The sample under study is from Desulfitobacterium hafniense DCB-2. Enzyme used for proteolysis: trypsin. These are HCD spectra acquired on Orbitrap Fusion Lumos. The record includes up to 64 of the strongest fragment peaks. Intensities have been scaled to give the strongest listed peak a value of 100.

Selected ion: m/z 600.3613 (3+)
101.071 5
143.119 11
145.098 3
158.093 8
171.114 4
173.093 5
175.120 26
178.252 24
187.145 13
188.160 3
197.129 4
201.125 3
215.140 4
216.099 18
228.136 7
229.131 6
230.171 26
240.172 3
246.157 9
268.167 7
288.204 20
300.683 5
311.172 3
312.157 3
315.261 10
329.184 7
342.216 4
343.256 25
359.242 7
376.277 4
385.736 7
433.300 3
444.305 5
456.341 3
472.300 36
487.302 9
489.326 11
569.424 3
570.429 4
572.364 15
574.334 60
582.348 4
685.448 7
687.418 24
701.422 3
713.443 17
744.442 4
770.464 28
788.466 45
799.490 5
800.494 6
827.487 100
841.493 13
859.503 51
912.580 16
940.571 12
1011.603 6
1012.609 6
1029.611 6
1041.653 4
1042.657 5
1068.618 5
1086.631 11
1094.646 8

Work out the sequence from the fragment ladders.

The precursor's neutral mass is 1798.062 Da, given m/z 600.3613 and charge 3+.

y series (read from the C-terminus; start 19.018, water plus a proton):
y1 175.120: +156.102 = R
y2 246.157: +71.037 = A
y3 359.242: +113.085 = L/I
y4 487.302: +128.060 = Q
y5 574.334: +87.032 = S
y6 687.418: +113.084 = L/I
y7 788.466: +101.048 = T
y8 859.503: +71.037 = A
y10 1029.611: +170.108 = a gap (could be A + V, or G + L/I, in either order)
y11 1086.631: +57.020 = G
Step from the last y ion to MH+: 712.44 = a gap that this step does not resolve

Stepping through the b ions from the N-terminus, beginning from a proton (1.007):
b1 343.256: +342.249 = L/I with the terminal +229.16
b2 472.300: +129.044 = E
b4 713.443: +241.143 = a gap (could be L/I + Q, in either order)
b5 770.464: +57.021 = G
b6 827.487: +57.023 = G
b7 940.571: +113.084 = L/I
b8 1011.603: +71.032 = A

Putting the steps together: [TMT6plex]-LE[gap 241.143]GGLATLSQLAR. This is not a full sequence. L is written for L/I.

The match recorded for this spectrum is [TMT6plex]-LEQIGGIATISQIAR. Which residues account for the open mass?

241.143 = QI (calculated 241.143)
Calculated mass 1798.052 Da; observed 1798.062 Da.

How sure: firm
Assignments: 175.120 y(1), 246.157 y(2), 359.242 y(3), 487.302 y(4), 574.334 y(5), 687.418 y(6), 788.466 y(7), 859.503 y(8), 1029.611 y(10), 1086.631 y(11), 343.256 b(1), 472.300 b(2), 713.443 b(4), 770.464 b(5), 827.487 b(6), 940.571 b(7), 1011.603 b(8), 158.093 y(1)-NH3, 229.131 y(2)-NH3, 342.216 y(3)-NH3, 841.493 y(8)-H2O, 1068.618 y(11)-H2O, 582.348 b(3)-H2O, 1094.646 b(9)-H2O, 315.261 a(1), 444.305 a(2), 572.364 a(3), 685.448 a(4), 799.490 a(6), 912.580 a(7), 143.119 IG-CO internal, 145.098 AT-CO internal, 171.114 IG internal, 173.093 AT internal, 187.145 TI-CO internal, 197.129 TI-H2O internal, 201.125 IS internal, 215.140 TI internal, 216.099 SQ internal, 228.136 IGG internal, 311.172 ISQ-H2O internal, 329.184 ISQ internal, 101.071 imm(Q), 230.171 intact tag, 1012.609 b(8) isotope